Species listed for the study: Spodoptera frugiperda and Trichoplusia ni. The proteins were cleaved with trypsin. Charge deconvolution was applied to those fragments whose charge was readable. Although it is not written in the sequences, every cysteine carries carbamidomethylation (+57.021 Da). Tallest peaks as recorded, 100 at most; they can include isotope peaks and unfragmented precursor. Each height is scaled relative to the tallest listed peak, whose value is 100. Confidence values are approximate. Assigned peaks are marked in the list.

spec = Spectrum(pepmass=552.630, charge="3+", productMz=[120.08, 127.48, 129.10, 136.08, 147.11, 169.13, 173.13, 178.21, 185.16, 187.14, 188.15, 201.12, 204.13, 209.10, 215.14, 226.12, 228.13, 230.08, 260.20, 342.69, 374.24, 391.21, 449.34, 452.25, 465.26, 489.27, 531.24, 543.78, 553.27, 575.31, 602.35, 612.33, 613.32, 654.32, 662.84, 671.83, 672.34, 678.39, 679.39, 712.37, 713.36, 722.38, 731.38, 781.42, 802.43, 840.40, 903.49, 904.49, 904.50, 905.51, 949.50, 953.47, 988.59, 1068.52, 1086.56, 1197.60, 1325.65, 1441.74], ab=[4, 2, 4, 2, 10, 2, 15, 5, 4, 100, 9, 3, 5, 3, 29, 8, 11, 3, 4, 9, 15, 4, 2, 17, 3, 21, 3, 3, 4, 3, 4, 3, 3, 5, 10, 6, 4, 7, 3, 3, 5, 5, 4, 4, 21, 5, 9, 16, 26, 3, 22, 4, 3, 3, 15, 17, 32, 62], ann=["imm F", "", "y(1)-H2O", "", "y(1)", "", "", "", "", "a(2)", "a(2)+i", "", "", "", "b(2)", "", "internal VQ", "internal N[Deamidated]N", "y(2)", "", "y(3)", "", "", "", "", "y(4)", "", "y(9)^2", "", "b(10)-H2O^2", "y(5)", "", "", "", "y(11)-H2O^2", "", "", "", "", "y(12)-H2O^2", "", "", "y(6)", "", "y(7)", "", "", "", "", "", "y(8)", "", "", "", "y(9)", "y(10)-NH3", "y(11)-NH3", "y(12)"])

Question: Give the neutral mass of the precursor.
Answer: That works out to 1654.868 Da: (m/z − 1.00728) × 3.

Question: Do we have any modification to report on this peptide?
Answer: Yes, this peptide carries deamidation on N11.

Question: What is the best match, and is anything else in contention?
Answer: TLVQQHFAEIN[Deamidated]NLK, probability 0.95